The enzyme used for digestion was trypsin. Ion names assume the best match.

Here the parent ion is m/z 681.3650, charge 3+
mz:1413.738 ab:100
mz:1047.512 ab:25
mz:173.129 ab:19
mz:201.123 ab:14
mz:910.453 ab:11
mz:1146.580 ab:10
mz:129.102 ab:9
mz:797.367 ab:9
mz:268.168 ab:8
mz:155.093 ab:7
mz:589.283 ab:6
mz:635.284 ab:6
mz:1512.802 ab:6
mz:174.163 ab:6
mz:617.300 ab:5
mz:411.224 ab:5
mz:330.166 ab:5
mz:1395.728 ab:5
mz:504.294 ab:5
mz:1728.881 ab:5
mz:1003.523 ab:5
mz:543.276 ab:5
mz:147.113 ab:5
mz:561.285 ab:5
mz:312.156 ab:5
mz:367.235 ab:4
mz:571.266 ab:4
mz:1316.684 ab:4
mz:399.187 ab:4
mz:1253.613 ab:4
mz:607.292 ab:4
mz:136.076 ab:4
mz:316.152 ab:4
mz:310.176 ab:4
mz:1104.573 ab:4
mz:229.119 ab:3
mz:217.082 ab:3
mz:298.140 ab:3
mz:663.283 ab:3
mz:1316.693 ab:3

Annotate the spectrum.
129.10	y1-H2O
136.08	Y immonium
147.11	y1
173.13	a2
201.12	b2
217.08	int DT
229.12	int LD
298.14	int SLD-H2O
310.18	y2
312.16	int LDT-H2O
316.15	int SLD
330.17	int LDT
367.24	int VPGI
399.19	y7++
411.22	y3
504.29	int PGIVH
797.37	y7
910.45	y8
1047.51	y9
1146.58	y10
1316.68	y12
1395.73	y13-H2O
1413.74	y13
1512.80	y14
1728.88	y16

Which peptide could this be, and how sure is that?
LSLDTVPGIVHIDAAETYK - firm

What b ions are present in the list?
b2.